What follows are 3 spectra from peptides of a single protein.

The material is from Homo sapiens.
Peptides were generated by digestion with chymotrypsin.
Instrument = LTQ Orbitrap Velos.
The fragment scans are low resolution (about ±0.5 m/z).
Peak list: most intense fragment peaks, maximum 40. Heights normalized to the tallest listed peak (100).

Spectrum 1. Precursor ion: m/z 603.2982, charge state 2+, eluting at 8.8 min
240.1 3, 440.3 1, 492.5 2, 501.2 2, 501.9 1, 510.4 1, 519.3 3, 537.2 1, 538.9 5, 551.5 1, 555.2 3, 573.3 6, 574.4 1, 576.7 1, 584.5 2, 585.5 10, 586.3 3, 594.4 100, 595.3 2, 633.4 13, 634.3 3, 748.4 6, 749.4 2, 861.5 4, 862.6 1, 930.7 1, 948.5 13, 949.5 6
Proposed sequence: EKSLDNGRTW
Confidence in the match: 99%
Also possible: n/a
Assigned peaks: 240.1: b2-H2O, 440.3: b4-H2O, 519.3: y4, 538.9: y9(2+), 555.2: b5-H2O, 573.3: b5, 574.4: b5 13C, 594.4: parent-H2O(2+), 633.4: y5, 634.3: y5 13C, 748.4: y6, 749.4: y6 13C, 861.5: y7, 862.6: y7 13C, 948.5: y8, 949.5: y8 13C

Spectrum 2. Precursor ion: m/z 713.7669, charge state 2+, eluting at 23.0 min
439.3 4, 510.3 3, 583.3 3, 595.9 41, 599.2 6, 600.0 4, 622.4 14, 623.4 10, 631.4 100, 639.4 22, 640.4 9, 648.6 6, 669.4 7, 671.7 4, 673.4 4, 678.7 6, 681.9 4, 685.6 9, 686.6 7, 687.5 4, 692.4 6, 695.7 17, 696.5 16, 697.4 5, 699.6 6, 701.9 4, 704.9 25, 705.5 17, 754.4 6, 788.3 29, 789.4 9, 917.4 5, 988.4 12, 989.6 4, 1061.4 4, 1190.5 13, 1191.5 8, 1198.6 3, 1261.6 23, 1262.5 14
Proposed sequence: QFYAEDC(cam)M(ox)EAF
Confidence in the match: 99%
Also possible: n/a
Assigned peaks: 439.3: b3, 510.3: b4, 639.4: b5, 640.4: b5 13C, 673.4: y5, 704.9: parent-H2O(2+), 754.4: b6, 788.3: y6, 789.4: y6 13C, 917.4: y7, 988.4: y8, 989.6: y8 13C, 1061.4: b8, 1190.5: b9, 1191.5: b9 13C, 1261.6: b10, 1262.5: b10 13C

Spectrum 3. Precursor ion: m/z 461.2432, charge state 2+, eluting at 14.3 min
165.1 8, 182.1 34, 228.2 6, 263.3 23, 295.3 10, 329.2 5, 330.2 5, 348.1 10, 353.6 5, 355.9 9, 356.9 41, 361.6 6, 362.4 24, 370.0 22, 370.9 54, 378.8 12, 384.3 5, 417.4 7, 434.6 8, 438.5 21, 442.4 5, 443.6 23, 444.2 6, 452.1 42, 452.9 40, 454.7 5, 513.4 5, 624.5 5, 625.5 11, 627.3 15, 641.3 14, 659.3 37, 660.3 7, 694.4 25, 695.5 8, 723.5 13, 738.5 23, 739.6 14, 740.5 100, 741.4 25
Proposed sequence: VQRENLY
Confidence in the match: 99%
Also possible: n/a
Assigned peaks: 165.1: y1-NH3, 182.1: y1, 228.2: b2, 295.3: y2, 370.9: b6(2+), 384.3: b3, 452.1: parent-H2O(2+), 513.4: b4, 627.3: b5, 694.4: y5, 695.5: y5 13C, 723.5: b6-NH3, 740.5: b6, 741.4: b6 13C

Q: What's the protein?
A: Netrin-G2 (NTNG2, Q96CW9).

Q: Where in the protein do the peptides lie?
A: EKSLDNGRTW (152-161), QFYAEDCMEAF (165-175), VQRENLY (266-272).

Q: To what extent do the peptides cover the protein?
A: Out of 530 residues, 28; that is 5%.